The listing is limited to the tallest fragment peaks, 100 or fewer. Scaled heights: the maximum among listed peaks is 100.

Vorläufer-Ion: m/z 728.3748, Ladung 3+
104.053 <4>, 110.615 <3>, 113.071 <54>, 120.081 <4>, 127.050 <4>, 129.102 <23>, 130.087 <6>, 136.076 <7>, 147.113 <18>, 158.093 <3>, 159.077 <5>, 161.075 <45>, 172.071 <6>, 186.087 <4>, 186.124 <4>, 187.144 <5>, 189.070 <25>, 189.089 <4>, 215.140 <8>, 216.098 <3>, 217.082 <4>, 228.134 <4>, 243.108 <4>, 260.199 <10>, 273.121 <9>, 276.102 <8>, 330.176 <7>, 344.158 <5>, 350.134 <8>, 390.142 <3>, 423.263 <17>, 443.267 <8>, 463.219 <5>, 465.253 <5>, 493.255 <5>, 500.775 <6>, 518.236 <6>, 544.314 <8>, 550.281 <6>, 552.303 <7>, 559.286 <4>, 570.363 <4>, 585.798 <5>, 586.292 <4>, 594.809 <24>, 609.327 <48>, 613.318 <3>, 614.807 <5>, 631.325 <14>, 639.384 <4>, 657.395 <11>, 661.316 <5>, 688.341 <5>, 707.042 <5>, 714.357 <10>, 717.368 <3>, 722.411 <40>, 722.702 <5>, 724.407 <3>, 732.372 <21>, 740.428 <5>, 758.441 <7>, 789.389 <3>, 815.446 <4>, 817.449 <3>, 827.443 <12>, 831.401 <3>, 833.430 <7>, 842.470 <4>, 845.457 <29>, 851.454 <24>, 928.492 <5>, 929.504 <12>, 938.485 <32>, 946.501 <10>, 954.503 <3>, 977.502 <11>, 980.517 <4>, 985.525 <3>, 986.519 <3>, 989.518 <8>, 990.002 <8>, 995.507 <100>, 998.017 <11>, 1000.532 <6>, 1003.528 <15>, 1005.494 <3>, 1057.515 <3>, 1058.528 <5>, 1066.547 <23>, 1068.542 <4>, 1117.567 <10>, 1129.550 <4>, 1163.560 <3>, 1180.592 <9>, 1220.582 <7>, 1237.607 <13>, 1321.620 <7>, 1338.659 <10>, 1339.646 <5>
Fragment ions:
147.11 y_1 +K
260.20 y_2 +L
423.26 y_3 +Y
552.30 y_4 +E
609.33 y_5 +G
722.41 y_6 +L
851.45 y_7 +E
938.49 y_8 +S
995.51 y_9 +G
1066.55 y_10 +A
1180.59 y_11 +N
1237.61 y_12 +G
1338.66 y_13 +T
833.43 y_16++ +ITI
954.50 y_19++ +GGK
998.02 y_20++ +S
189.07 b_2 +GM
276.10 b_3 +S
390.14 b_5 +GG
518.24 b_6 +K
631.33 b_7 +I
732.37 b_8 +T
845.46 b_9 +I
946.50 b_10 +T
1003.53 b_11 +G
1117.57 b_12 +N
559.29 b_12++
594.81 b_13++ +A
129.10 y_1-H2O
130.09 y_1-NH3
977.50 y_9-H2O
1163.56 y_11-NH3
1220.58 y_12-NH3
1321.62 y_13-NH3
661.32 y_13-NH3++
717.37 y_14-H2O++
989.52 y_20-NH3++
613.32 b_7-H2O
714.36 b_8-H2O
827.44 b_9-H2O
928.49 b_10-H2O
985.53 b_11-H2O
493.26 b_11-H2O++
550.28 b_12-H2O++
585.80 b_13-H2O++
586.29 b_13-NH3++
614.81 b_14-NH3++
161.08 a_2
722.70 p-NH3+++
158.09 internal NA-CO
159.08 internal TG
172.07 internal GN
186.09 internal NA
186.12 internal GK
187.14 internal IT-CO
189.09 internal SE-CO
215.14 internal IT
216.10 internal AGS
217.08 internal SE
243.11 internal GNA
273.12 internal TGN
330.18 internal SGGK
344.16 internal TGNA
350.13 internal GEY
463.22 internal LGEY
104.05 immonium M
136.08 immonium Y
986.52 b_11-H2O M+1
Potential peptides: {"GMSGGKITITGNAGSELGEYLK": "secure"}
Mods: none
Precursor error: +3.9 ppm
Bond coverage: 19 of 21
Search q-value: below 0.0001
Species: Methanococcus maripaludis
Precursor neutral mass: 2182.103 Da
Order not shown by the fragments: G1-M2

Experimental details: Organisms in this study: Nitratidesulfovibrio vulgaris str. Hildenborough and Methanococcus maripaludis S2. Digestion: trypsin. MS instrument: Orbitrap Exploris 480 | fragmentation: HCD.